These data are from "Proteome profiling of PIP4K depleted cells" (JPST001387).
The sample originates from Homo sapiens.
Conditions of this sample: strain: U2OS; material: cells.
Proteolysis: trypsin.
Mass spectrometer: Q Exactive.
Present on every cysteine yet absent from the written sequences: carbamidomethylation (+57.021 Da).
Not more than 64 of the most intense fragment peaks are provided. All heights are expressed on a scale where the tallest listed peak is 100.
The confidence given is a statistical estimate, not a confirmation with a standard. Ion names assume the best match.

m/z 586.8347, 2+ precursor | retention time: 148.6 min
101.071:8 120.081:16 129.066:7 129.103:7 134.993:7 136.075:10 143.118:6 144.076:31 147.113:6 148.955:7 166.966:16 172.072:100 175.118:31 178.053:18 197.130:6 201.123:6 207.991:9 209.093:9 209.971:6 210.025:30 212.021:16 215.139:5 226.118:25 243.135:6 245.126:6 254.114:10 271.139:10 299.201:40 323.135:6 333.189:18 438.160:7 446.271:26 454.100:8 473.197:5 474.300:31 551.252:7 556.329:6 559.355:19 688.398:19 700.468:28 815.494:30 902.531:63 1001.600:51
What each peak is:
| m/z | ion |
|---|---|
| 101.07 | imm(Q) |
| 144.08 | a1 |
| 172.07 | b1 |
| 175.12 | y1 |
| 201.12 | IS internal |
| 254.11 | b2-NH3 |
| 271.14 | b2 |
| 473.20 | b4 |
| 474.30 | y4 |
| 700.47 | y6 |
| 815.49 | y7 |
| 902.53 | y8 |
| 1001.60 | y9 |
Likeliest peptide: [Carbamyl]-QVSDLISVLR
Reliability: fairly confident, 85%
Modifications: carbamylation on the N-terminus
Theoretical neutral mass: 1171.6561 Da
Error: -1.1 ppm
Intensity explained: 52%
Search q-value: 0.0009
Protein match: Probable ATP-dependent RNA helicase DDX5 (DDX5, P17844)
Protein positions: 452-461
Organism: Homo sapiens